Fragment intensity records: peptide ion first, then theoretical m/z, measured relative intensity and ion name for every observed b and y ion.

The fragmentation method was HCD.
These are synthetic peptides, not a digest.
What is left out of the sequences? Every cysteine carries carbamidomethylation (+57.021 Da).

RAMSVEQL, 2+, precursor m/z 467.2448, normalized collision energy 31
{132.102, 30} y1
{260.160, 6} y2
{359.186, 6} b3
{446.218, 34} b4
{545.286, 86} b5
{674.329, 100} b6
{802.388, 31} b7

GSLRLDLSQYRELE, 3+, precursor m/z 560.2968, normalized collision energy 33
{145.061, 7} b2
{148.060, 55} y1
{261.145, 7} y2
{321.682, 7} b6++
{378.224, 7} b7++
{414.246, 11} b4
{419.209, 2} y6++
{421.740, 10} b8++
{462.725, 1} y7++
{527.330, 7} b5
{546.288, 24} y4
{642.357, 100} b6
{645.352, 18} b11++
{709.352, 85} y5
{709.873, 76} b12++
{711.373, 12} y11++
{755.441, 47} b7
{766.415, 26} b13++
{767.915, 11} y12++
{837.410, 39} y6
{842.473, 14} b8
{924.442, 20} y7
{970.532, 7} b9
{1037.526, 2} y8

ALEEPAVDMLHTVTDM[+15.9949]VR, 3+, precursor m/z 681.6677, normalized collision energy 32
{175.119, 10} y1
{185.128, 60} b2
{274.187, 1} y2
{314.171, 21} b3
{421.223, 9} y3
{443.214, 7} b4
{487.740, 9} y8++
{536.250, 2} y4
{544.282, 2} y9++
{609.802, 5} y10++
{637.297, 14} y5
{667.316, 16} y11++
{716.850, 16} y12++
{736.366, 16} y6
{752.368, 13} y13++
{800.895, 100} y14++
{837.413, 34} y7
{865.416, 15} y15++
{929.937, 15} y16++
{974.472, 35} y8
{1087.556, 12} y9
{1218.597, 8} y10
{1333.624, 9} y11

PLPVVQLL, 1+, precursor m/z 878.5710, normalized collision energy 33
{132.102, 8} y1
{211.144, 61} b2
{245.186, 5} y2
{308.197, 50} b3
{373.245, 18} y3
{407.265, 97} b4
{472.313, 11} y4
{506.334, 60} b5
{634.392, 64} b6
{668.434, 100} y6
{747.476, 33} b7
{781.518, 7} y7

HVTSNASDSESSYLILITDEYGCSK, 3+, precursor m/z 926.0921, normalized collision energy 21
{394.175, 19} y3
{451.197, 32} y4
{614.260, 14} y5
{649.818, 8} y11++
{683.281, 14} b13++
{739.823, 99} b14++
{743.303, 12} y6
{796.365, 90} b15++
{852.907, 64} b16++
{858.330, 52} y7
{909.449, 32} b17++
{959.378, 100} y8
{959.973, 21} b18++
{1072.462, 73} y9
{1185.546, 61} y10
{1202.492, 14} b12
{1298.630, 19} y11
{1365.555, 14} b13
{1411.714, 9} y12
{1478.639, 25} b14
{1591.724, 15} b15

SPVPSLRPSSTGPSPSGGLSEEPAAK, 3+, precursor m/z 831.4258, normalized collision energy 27
{185.092, 25} b2
{218.150, 1} y2
{284.160, 26} b3
{386.240, 11} y4
{515.282, 2} y5
{571.788, 29} y12++
{583.812, 4} b12++
{632.338, 1} b13++
{644.325, 2} y6
{663.830, 6} y14++
{675.854, 8} b14++
{692.341, 4} y15++
{731.357, 9} y7
{767.897, 2} b16++
{824.918, 1} b18++
{844.441, 2} y8
{878.423, 2} y19++
{881.460, 1} b19++
{901.463, 4} y9
{956.474, 2} y20++
{958.484, 7} y10
{1045.516, 6} y11
{1054.019, 1} b22++
{1056.532, 5} y22++
{1105.058, 100} y23++
{1109.595, 2} b11
{1142.569, 16} y12
{1154.593, 7} y24++
{1166.616, 6} b12
{1229.601, 4} y13
{1350.701, 7} b14

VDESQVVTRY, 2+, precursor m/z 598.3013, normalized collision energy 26
{182.081, 53} y1
{215.103, 51} b2
{338.182, 16} y2
{344.145, 23} b3
{431.177, 8} b4
{439.230, 50} y3
{507.764, 40} b9++
{538.298, 96} y4
{559.236, 28} b5
{637.367, 75} y5
{658.304, 68} b6
{757.373, 100} b7
{765.425, 45} y6
{852.457, 69} y7
{981.500, 55} y8
{1096.527, 44} y9

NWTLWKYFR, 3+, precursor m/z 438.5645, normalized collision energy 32
{175.119, 26} y1
{301.130, 3} b2
{307.176, 8} y4++
{322.187, 30} y2
{400.216, 25} y5++
{402.177, 2} b3
{456.758, 13} y6++
{485.251, 100} y3
{507.282, 23} y7++
{600.322, 2} y8++
{613.346, 73} y4
{799.425, 47} y5
{912.509, 10} y6
{1013.557, 4} y7

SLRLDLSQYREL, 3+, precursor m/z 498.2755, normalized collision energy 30
{132.102, 4} y1
{201.123, 8} b2
{290.658, 3} y4++
{293.171, 12} b5++
{349.713, 5} b6++
{354.687, 2} y5++
{357.224, 6} b3
{393.229, 10} b7++
{398.203, 2} y6++
{417.246, 17} y3
{457.259, 1} b8++
{470.309, 4} b4
{580.309, 96} y4
{585.336, 100} b5
{616.841, 4} b10++
{646.852, 10} y10++
{681.362, 9} b11++
{698.420, 55} b6
{703.394, 3} y11++
{708.367, 58} y5
{785.452, 17} b7
{795.400, 29} y6
{908.484, 1} y7
{913.510, 5} b8

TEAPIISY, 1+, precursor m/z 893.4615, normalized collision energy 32
{182.081, 10} y1
{231.098, 61} b2
{269.113, 29} y2
{302.135, 84} b3
{382.197, 30} y3
{399.187, 100} b4
{512.271, 86} b5
{592.334, 77} y5
{625.356, 26} b6
{663.371, 11} y6
{712.388, 10} b7

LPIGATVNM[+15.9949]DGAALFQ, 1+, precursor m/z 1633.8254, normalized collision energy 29
{211.144, 4} b2
{294.145, 7} y2
{324.228, 3} b3
{381.250, 3} b4
{407.229, 3} y3
{452.287, 13} b5
{478.266, 5} y4
{549.303, 4} y5
{553.334, 19} b6
{652.403, 33} b7
{721.352, 6} y7
{766.446, 32} b8
{868.387, 9} y8
{913.481, 25} b9
{982.430, 41} y9
{1028.508, 75} b10
{1081.498, 6} y10
{1085.530, 16} b11
{1156.567, 62} b12
{1182.546, 10} y11
{1227.604, 100} b13
{1310.604, 18} y13
{1340.688, 77} b14
{1487.756, 48} b15
{1520.741, 16} y15

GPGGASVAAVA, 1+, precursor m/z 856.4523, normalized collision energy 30
{212.103, 16} b3
{340.162, 100} b5
{427.194, 40} b6
{526.262, 63} b7
{597.299, 51} b8
{668.336, 77} b9
{767.405, 65} b10

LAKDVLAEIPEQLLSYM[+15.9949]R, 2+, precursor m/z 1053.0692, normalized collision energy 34
{175.119, 18} y1
{185.128, 9} b2
{313.223, 11} b3
{428.250, 87} b4
{527.319, 67} b5
{572.250, 16} y4
{640.403, 33} b6
{711.440, 22} b7
{840.483, 40} b8
{926.476, 9} y7
{953.567, 24} b9
{1152.572, 100} y9
{1265.656, 29} y10
{1394.698, 24} y11
{1465.736, 31} y12
{1578.820, 18} y13
{1677.888, 4} y14

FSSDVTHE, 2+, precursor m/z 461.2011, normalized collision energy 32
{235.108, 19} b2
{285.119, 100} y2
{386.167, 48} y3
{437.167, 2} b4
{485.235, 19} y4
{600.262, 19} y5
{687.294, 52} y6
{774.326, 58} y7